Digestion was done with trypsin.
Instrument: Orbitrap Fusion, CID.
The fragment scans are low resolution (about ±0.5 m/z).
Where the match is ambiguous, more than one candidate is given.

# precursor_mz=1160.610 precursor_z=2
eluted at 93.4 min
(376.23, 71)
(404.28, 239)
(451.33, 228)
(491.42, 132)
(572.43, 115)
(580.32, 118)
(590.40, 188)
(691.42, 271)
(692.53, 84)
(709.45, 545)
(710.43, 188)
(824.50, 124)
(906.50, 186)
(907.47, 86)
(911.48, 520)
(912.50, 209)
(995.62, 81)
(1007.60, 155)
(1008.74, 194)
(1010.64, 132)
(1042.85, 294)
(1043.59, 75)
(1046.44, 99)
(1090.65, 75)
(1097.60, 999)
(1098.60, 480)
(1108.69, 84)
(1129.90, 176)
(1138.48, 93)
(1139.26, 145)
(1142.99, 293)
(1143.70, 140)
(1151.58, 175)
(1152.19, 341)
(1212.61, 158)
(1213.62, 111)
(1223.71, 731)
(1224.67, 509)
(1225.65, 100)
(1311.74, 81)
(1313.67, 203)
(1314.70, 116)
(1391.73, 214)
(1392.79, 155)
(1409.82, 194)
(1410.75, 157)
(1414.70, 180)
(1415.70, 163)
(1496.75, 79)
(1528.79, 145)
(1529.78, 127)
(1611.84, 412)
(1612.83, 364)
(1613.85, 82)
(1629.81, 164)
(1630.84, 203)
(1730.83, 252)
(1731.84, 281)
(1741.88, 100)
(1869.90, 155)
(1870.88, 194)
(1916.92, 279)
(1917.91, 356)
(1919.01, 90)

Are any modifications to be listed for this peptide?
Yes (a TMTpro tag on the N-terminus and a TMTpro tag on K16).

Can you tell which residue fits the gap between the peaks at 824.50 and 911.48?
With a residue mass of 87.03, serine (S) matches the gap of 86.98.

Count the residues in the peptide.
16 residues long.

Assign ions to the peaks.
mz,ion
451.33,y(1)
580.32,y(2)
709.45,y(3)
824.50,y(4)
911.48,y(5)
1010.64,y(6)
1097.60,y(7)
1212.61,y(8)
1313.67,y(9)
1414.70,y(10)
1528.79,y(11)
1629.81,y(12)
1730.83,y(13)
1916.92,y(15)
404.28,b(1)
491.42,b(2)
590.40,b(3)
691.42,b(4)
906.50,b(6)
1007.60,b(7)
1108.69,b(8)
1223.71,b(9)
1409.82,b(11)
1496.75,b(12)
1611.84,b(13)
1869.90,b(15)
572.43,b(3)-H2O
1090.65,b(8)-H2O
1391.73,b(11)-H2O
376.23,a(1)
1151.58,prec-H2O^2
692.53,b(4) 13C
710.43,y(3) 13C
907.47,b(6) 13C
912.50,y(5) 13C
1098.60,y(7) 13C
1213.62,y(8) 13C
1224.67,b(9) 13C
1314.70,y(9) 13C
1392.79,b(11)-H2O 13C
1410.75,b(11) 13C
1415.70,y(10) 13C
1529.78,y(11) 13C
1612.83,b(13) 13C
1630.84,y(12) 13C
1731.84,y(13) 13C
1870.88,b(15) 13C
1917.91,y(15) 13C

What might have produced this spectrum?
(+304.21)-VSVTTNTTDSVSDEEK(+304.21) [confident, 99%]

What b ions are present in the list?
b1, b2, b3, b4, b6, b7, b8, b9, b11, b12, b13 and b15.

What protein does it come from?
Dual E2 ubiquitin-conjugating enzyme/E3 ubiquitin-protein ligase BIRC6 (BIRC6, Q9NR09), residues 2944 to 2959.

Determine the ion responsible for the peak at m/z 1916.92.
The ion y(15) gives the peak at m/z 1916.92; it corresponds to the last 15 residues (SVTTNTTDSVSDEEK), charge 1+.